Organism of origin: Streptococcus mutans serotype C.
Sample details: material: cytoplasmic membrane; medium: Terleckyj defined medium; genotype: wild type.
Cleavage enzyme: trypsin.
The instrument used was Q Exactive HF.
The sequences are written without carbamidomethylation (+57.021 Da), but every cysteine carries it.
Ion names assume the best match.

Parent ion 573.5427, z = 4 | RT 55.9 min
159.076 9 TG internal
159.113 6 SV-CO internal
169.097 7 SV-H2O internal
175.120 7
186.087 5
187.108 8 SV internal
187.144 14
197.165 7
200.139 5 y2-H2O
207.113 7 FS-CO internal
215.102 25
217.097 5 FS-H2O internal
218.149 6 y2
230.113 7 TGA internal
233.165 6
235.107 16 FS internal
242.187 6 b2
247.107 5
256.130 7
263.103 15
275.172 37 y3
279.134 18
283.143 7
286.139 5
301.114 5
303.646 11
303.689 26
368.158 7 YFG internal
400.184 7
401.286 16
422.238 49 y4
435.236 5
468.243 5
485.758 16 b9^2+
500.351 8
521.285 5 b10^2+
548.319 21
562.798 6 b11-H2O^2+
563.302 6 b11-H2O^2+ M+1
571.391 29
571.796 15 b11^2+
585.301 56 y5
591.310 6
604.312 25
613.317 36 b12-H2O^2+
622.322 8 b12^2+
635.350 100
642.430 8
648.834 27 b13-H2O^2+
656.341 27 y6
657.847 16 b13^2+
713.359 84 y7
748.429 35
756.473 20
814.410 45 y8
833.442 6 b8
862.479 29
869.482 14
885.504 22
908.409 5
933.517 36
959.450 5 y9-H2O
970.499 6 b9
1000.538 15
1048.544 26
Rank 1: KLFSVNSGHATTAYTGAYFGAK (99%)
Modified residues: none | Chemical formula: C105H155N27O31 | Intensity explained: 48% | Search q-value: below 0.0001 | Protein's organism: Streptococcus mutans | Neutral mass: 2290.142 Da | Stretches of unproven order: K1-L2, F3-G8, A21-K22
Probable second peptide in the scan: FDENAAVIIR/2 at m/z 574.31, with 175.12 [y1], 263.10 [b2], 401.29 [y3], 500.35 [y4], 571.39 [y5], 642.43 [y6], 756.47 [y7], 1000.54 [y9]